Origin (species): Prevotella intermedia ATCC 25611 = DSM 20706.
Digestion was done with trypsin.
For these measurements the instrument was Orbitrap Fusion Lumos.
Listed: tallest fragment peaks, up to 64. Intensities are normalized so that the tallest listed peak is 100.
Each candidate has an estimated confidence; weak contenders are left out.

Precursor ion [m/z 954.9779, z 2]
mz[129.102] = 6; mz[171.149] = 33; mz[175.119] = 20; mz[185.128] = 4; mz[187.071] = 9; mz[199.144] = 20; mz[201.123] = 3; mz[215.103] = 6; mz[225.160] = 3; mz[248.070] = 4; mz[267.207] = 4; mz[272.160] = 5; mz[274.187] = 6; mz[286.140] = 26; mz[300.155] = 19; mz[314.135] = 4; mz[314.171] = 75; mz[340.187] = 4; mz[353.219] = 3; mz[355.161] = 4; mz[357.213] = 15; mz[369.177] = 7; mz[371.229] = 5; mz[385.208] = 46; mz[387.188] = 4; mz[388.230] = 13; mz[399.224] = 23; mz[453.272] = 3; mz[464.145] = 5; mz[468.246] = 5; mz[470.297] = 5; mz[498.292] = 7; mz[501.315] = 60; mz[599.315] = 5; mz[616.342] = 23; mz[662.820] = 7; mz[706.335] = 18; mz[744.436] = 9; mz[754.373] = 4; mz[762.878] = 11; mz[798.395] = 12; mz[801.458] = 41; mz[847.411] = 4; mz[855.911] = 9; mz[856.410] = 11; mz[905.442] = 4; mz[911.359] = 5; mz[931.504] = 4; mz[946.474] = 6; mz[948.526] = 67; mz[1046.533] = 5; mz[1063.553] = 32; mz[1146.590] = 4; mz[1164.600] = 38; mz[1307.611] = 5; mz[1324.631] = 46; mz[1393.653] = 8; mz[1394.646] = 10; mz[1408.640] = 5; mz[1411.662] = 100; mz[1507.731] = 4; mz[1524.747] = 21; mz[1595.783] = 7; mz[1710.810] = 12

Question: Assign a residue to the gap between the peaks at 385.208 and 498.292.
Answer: Measured gap 113.084 versus residue mass 113.084: a match to leucine or isoleucine (L/I).

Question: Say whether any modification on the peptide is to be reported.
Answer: Yes, record carbamidomethylation on C7.

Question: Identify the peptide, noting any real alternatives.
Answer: VVDALSC[+57.0215]TDFGKDINVR (99%)

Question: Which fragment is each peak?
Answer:
m/z 171.15: a2
m/z 175.12: y1
m/z 185.13: internal AL
m/z 187.07: internal DA
m/z 199.14: b2
m/z 201.12: internal LS
m/z 215.10: internal VD
m/z 248.07: internal SC[+57.0215]
m/z 272.16: internal ALS
m/z 274.19: y2
m/z 286.14: internal VDA
m/z 300.16: internal DAL
m/z 314.17: b3
m/z 357.21: a4
m/z 385.21: b4
m/z 387.19: internal DALS
m/z 388.23: y3
m/z 399.22: internal VDAL
m/z 464.15: internal SC[+57.0215]TD
m/z 470.30: a5
m/z 498.29: b5
m/z 501.32: y4
m/z 599.32: y5-NH3
m/z 616.34: y5
m/z 662.82: y11++
m/z 706.34: y12++
m/z 744.44: y6
m/z 762.88: y13++
m/z 798.40: y14++
m/z 801.46: y7
m/z 855.91: y15++
m/z 856.41: y15++ M+1
m/z 905.44: y16++
m/z 931.50: y8-NH3
m/z 948.53: y8
m/z 1046.53: y9-NH3
m/z 1063.55: y9
m/z 1146.59: y10-H2O
m/z 1164.60: y10
m/z 1307.61: y11-NH3
m/z 1324.63: y11
m/z 1393.65: y12-H2O
m/z 1394.65: y12-NH3
m/z 1408.64: b13
m/z 1411.66: y12
m/z 1507.73: y13-NH3
m/z 1524.75: y13
m/z 1595.78: y14
m/z 1710.81: y15

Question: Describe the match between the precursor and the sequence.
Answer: The m/z should be 954.9778 in theory, so the error is +0.1 ppm.